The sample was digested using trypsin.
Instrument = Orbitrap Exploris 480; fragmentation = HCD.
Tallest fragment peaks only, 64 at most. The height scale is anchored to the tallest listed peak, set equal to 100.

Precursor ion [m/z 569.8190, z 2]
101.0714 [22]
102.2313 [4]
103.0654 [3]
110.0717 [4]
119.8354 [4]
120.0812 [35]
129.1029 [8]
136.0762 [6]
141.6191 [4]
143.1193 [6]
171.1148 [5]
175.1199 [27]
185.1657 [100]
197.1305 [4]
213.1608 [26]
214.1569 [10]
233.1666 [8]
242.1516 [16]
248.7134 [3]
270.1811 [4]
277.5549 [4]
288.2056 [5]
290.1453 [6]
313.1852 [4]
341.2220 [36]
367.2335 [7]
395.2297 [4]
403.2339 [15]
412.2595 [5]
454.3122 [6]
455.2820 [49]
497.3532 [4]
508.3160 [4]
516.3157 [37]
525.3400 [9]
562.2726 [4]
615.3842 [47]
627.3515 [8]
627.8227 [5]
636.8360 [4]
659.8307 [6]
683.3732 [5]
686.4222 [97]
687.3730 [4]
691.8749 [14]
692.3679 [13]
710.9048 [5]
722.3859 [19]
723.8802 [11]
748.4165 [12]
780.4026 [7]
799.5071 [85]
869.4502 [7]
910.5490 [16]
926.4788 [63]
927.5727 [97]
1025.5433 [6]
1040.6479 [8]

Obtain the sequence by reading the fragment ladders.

Taking the precursor at m/z 569.8190 with its charge of 2+, we get a neutral mass of 1137.623 Da.

Starting from water plus a proton (19.018), the y series reads from the C-terminus:
y1 175.1199: +156.1021 = R
y2 288.2056: +113.0857 = L/I
y(n) 869.4502: +581.2446 = residues not identified by this step
y(n) 926.4788: +57.0286 = G
y(n) 1025.5433: +99.0645 = V
The last y ion falls 113.09 short of MH+, which corresponds to L/I

The b series goes from the N-terminus, and its starting value is a proton (1.007):
b2 213.1608: +212.1535 = perhaps L/I + V (order unknown)
b3 270.1811: +57.0203 = G
b(n) 722.3859: +452.2048 = residues not identified by this step
From the last b ion to the whole peptide (MH+, less water): 398.23 = residues not identified by this step

Across the two ladders, b 722.3859 to the complement of y 288.2056: 129.05 = E

Result: LVG{452.2048}ELR, incomplete where a mass is shown. L = Leu or Ile.

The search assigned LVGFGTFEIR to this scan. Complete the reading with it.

The gap of 452.2048 is FGTF, calculated 452.206.
Whole peptide: calculated 1137.618 Da, measured 1137.623.

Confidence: 99%
What each peak is: 120.0812 -> F immonium, 175.1199 -> y1, 185.1657 -> a2, 213.1608 -> b2, 270.1811 -> b3, 288.2056 -> y2, 722.3859 -> b7, 869.4502 -> y7, 926.4788 -> y8, 1025.5433 -> y9